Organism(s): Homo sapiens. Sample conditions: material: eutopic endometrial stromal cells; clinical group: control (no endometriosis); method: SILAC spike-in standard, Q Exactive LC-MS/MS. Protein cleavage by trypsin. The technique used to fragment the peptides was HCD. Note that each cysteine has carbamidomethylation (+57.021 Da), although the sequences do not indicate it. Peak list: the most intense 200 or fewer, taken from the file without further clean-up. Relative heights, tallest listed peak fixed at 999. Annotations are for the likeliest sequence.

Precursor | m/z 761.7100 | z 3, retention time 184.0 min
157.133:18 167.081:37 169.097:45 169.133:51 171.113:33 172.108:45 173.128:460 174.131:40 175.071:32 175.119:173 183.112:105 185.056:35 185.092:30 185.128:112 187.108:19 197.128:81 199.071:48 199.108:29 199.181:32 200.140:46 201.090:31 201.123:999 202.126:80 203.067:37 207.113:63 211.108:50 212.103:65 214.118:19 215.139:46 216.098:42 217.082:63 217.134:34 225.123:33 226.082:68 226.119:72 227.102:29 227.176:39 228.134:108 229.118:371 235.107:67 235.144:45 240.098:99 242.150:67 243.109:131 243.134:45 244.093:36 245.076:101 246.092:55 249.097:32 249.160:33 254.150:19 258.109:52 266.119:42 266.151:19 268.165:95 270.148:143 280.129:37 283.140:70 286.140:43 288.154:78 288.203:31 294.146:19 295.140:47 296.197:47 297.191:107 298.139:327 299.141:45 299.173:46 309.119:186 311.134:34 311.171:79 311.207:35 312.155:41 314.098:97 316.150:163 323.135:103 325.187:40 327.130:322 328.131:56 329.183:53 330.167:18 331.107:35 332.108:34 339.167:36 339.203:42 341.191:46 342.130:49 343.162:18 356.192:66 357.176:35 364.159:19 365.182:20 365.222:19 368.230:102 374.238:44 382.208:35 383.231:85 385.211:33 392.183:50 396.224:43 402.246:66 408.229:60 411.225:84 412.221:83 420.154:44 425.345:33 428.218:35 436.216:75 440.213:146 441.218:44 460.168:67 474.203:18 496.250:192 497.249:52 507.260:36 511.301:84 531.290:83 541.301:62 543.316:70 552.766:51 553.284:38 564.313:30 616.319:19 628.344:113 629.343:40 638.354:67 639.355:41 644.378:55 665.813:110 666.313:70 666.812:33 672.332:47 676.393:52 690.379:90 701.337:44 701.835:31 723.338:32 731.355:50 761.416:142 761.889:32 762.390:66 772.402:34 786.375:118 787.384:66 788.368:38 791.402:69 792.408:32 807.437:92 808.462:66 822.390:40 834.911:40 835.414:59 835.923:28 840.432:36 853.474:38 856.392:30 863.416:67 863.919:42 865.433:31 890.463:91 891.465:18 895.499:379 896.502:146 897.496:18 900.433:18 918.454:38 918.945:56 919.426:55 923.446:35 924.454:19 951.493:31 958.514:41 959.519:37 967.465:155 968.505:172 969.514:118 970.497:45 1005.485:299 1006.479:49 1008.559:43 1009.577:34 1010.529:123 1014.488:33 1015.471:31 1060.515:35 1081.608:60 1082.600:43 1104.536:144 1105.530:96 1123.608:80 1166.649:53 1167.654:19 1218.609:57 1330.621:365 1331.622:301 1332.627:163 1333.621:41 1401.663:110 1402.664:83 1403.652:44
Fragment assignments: 175.12 y1 | 288.20 y2 | 402.25 y3 | 531.29 y4 | 266.15 y4 2+ | 644.38 y5 | 807.44 y6 | 967.47 y7 | 1104.54 y8 | 552.77 y8 2+ | 1330.62 y10 | 665.81 y10 2+ | 1401.66 y11 | 701.34 y11 2+ | 786.38 y13 2+ | 834.91 y14 2+ | 863.42 y15 2+ | 229.12 b2 | 316.15 b3 | 918.45 y16-H2O 2+ | 918.95 y16-NH3 2+ | 211.11 b2-H2O | 298.14 b3-H2O | 411.23 b4-H2O | 201.12 a2 | 288.15 a3 | 212.10 int GPG | 242.15 int GLA | 268.17 int PGL | 283.14 int QGP | 299.17 int LQG | 311.17 int SLQ-H2O | 325.19 int GPGL | 329.18 int SLQ | 339.17 int IEN-H2O | 339.20 int PGLA | 357.18 int IEN | 364.16 int PEH | 396.22 int LQGP | 202.13 a2 M+1 | 299.14 b3-H2O M+1 | 666.31 y10 2+ M+1 | 666.81 y10 2+ M+2 | 701.84 y11 2+ M+1 | 835.41 y14 2+ M+1 | 835.92 y14 2+ M+2 | 863.92 y15 2+ M+1 | 1105.53 y8 M+1 | 1331.62 y10 M+1 | 1332.63 y10 M+2 | 1333.62 y10 M+3 | 1402.66 y11 M+1
First choice: DISLQGPGLAPEHCYIENLR isolated at M+1 (prob. 0.70) or DISLQ[Deamidated]GPGLAPEHCYIENLR (prob. 0.20)
Either deamidation, or the instrument picked a heavier isotope.
Source protein: Pleckstrin homology-like domain family B member 1 (PHLDB1, Q86UU1)
Taxon: Homo sapiens